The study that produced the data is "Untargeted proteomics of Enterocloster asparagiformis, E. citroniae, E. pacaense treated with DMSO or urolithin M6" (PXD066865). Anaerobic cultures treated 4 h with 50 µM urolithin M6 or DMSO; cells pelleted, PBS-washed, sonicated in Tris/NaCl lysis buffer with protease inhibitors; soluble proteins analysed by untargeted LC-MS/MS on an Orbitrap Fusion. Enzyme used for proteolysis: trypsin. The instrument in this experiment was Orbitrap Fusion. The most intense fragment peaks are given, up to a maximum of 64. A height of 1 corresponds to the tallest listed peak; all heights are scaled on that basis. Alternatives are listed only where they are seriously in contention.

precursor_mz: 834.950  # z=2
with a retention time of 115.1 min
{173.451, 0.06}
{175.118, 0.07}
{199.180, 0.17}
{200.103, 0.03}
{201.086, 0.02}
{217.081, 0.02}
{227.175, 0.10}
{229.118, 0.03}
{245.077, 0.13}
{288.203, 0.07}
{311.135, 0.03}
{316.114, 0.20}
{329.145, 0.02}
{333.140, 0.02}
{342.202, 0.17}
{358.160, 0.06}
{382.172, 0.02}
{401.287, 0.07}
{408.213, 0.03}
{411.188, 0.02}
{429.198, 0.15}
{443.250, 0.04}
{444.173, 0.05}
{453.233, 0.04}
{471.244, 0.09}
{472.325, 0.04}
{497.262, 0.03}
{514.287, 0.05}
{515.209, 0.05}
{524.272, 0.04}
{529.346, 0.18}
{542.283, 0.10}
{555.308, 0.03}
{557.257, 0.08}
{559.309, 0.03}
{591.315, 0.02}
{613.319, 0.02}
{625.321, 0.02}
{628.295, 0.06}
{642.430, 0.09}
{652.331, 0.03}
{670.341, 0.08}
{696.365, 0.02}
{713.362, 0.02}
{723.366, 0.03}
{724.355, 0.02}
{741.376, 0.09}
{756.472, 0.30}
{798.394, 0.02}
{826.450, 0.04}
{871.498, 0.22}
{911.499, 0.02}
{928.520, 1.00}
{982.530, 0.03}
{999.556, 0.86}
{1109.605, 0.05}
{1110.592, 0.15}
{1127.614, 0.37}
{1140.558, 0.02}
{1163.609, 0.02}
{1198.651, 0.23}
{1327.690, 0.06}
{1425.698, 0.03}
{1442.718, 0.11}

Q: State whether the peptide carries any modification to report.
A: None.

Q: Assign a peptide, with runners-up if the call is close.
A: LLDEAQAGDNIGALLR
Assignment confidence: very strong

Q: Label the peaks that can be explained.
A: 175.12: y1; 288.20: y2; 401.29: y3; 472.33: y4; 529.35: y5; 642.43: y6; 756.47: y7; 871.50: y8; 928.52: y9; 999.56: y10; 1127.61: y11; 1198.65: y12; 1327.69: y13; 1442.72: y14; 227.18: b2; 342.20: b3; 471.24: b4; 542.28: b5; 670.34: b6; 741.38: b7; 798.39: b8; 1140.56: b11; 911.50: y9-NH3; 982.53: y10-NH3; 1109.61: y11-H2O; 1110.59: y11-NH3; 555.31: y11-H2O++; 591.32: y12-NH3++; 1425.70: y14-NH3; 453.23: b4-H2O; 524.27: b5-H2O; 652.33: b6-H2O; 723.37: b7-H2O; 724.36: b7-NH3; 199.18: a2; 443.25: a4; 514.29: a5; 200.10: internal-AQ; 201.09: internal-EA; 217.08: internal-DE-CO; 229.12: internal-LD; 245.08: internal-DE; 311.14: internal-EAQ-H2O; 316.11: internal-DEA; 329.15: internal-EAQ; 358.16: internal-LDE; 429.20: internal-LDEA; 444.17: internal-DEAQ

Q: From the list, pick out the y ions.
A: y1, y2, y3, y4, y5, y6, y7, y8, y9, y10, y11, y12, y13 and y14.